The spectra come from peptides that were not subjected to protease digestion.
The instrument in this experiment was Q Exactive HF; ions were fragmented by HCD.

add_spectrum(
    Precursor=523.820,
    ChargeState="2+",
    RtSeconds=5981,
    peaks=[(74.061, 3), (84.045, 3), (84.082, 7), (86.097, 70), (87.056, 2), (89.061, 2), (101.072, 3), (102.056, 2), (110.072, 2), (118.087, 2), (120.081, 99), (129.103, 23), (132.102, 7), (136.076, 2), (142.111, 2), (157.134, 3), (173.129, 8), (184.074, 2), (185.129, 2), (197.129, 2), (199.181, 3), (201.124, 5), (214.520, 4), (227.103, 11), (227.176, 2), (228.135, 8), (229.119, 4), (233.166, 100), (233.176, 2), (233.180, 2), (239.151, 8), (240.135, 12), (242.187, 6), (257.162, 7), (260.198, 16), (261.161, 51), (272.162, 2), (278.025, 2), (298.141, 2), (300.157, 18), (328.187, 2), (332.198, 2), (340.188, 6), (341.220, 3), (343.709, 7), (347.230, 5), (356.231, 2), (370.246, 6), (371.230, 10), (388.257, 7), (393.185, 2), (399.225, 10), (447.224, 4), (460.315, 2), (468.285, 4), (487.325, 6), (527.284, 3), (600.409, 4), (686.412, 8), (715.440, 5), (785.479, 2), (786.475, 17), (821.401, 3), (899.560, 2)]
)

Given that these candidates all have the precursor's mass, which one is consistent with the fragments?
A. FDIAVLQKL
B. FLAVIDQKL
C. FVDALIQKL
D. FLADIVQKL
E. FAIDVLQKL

It's D: FLADIVQKL. Matched b and y ions per candidate: 6 for A, 8 for B, 4 for C, 11 for D and 8 for E.

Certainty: 99%
Fragment assignments:
ion	m/z
imm(Q-NH3)	84.045
imm(K-NH3)	84.082
imm(L/I)	86.097
imm(Q)	101.072
imm(F)	120.081
y1	132.102
int(LA-CO)	157.134
int(LA)	185.129
int(DI-CO)	201.124
int(VQ)	228.135
int(DI)	229.119
a2	233.166
y2-H2O	242.187
int(QK)	257.162
y2	260.198
b2	261.161
int(LAD)	300.157
int(DIV)	328.187
b3	332.198
int(IVQ)	341.220
int(VQK)	356.231
y3-H2O	370.246
y3-NH3	371.230
y3	388.257
int(ADIV)	399.225
b4	447.224
y4	487.325
y5	600.409
y6	715.440
y7	786.475
y8	899.560